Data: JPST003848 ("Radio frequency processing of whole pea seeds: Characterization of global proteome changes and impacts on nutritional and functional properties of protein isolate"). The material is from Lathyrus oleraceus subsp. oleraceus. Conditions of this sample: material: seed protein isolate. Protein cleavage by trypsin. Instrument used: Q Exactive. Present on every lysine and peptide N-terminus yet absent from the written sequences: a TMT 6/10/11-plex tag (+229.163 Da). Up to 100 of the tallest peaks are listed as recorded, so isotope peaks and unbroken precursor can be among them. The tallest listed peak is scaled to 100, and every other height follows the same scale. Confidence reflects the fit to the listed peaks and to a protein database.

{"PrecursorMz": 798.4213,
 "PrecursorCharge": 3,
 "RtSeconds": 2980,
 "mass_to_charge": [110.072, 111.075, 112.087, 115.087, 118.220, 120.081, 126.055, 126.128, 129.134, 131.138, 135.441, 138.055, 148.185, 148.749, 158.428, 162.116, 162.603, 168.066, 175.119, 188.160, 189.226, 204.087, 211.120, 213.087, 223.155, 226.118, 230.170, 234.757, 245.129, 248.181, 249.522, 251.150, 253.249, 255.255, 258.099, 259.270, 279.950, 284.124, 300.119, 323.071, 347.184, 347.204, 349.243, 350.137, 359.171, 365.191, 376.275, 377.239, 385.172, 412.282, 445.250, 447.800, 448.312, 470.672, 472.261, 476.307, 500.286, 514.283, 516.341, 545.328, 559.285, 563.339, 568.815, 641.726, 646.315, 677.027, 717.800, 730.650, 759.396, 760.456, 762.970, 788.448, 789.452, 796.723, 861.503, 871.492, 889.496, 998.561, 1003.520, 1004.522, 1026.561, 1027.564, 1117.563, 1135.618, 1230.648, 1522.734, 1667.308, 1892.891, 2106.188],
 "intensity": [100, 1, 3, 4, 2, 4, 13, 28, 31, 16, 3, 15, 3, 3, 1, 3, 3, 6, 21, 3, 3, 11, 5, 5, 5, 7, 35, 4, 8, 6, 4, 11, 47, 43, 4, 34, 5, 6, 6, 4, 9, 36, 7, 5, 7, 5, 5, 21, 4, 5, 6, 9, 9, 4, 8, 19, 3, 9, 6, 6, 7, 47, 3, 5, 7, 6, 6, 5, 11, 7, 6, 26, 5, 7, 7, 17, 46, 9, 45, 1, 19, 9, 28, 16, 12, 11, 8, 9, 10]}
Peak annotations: y_1 175.119; y_3 347.204; y_5 559.285; y_6 646.315; y_7 759.396; y_9 1003.520; y_10 1117.563; y_11 1230.648; b_1 377.239; b_2 476.307; b_3 563.339; b_5 788.448; b_6 889.496; b_7 1026.561; b_3-H2O 545.328; b_6-H2O 871.492; a_1 349.243; a_2 448.312; a_5 760.456; a_6 861.503; a_7 998.561; internal PD 213.087; internal HL-CO 223.155; internal PQ 226.118; internal PF 245.129; internal HL 251.150; internal PDA 284.124; internal SPD 300.119; internal NPF 359.171; internal HLN 365.191; internal PDAT 385.172; imm. H 110.072; imm. R-NH3 112.087; imm. F 120.081; tag ion 230.170; reporter 126.128; reporter 129.134; reporter 131.138; imm. H iso1 111.075; b_5 iso1 789.452; y_9 iso1 1004.522; b_7 iso1 1027.564
Putative IDs:
- FVSPQTHHLNPFISPDATR (99%)
PTMs: only the fixed ones
Calculated mass: 2392.2491 Da
Precursor error: -2.9 ppm
Protein match: DPP6 N-terminal domain-like protein (KIW84_052592, A0A9D4WS58)
Species: Pisum sativum
Precursor neutral mass: 2392.242 Da